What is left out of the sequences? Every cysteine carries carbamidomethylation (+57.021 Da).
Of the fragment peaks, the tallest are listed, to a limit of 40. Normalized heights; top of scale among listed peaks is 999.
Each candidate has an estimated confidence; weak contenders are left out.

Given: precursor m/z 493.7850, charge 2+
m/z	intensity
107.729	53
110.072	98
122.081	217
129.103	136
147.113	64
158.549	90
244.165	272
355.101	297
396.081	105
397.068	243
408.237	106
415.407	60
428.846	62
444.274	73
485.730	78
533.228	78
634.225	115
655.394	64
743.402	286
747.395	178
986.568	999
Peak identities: precursor = 986.568 | b7 = 743.402 | y2 = 244.165 | y1-H2O = 129.103 | y4 = 444.274 | y1 = 147.113
Likeliest peptide: IRGESVTPK
Reliability: 90%
Mods: none
Intensity explained: 50%
Bond coverage: 3 of 8
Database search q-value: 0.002
From protein: HTH-type transcriptional regulator GntR (gntR, P0ACP5)
Residues: 309-317
Protein's organism: Escherichia coli
Neutral mass: 985.555 Da
Residues whose order the peaks leave open: I1-S5, V6-T7

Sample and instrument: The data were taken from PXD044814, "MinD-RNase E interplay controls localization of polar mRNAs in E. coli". Sample from Escherichia coli. Sample details: strain: chi1488 (minicell-producing); material: minicells (cell poles); extract: anti-GFP pull-down of MS2-GFP-bound RNA, on-bead tryptic digest. The peptides come from proteins digested with trypsin. Spectrometer: Q Exactive Plus. These are deconvoluted peaks, so an ion of higher charge, the precursor included, can appear at its 1+ m/z.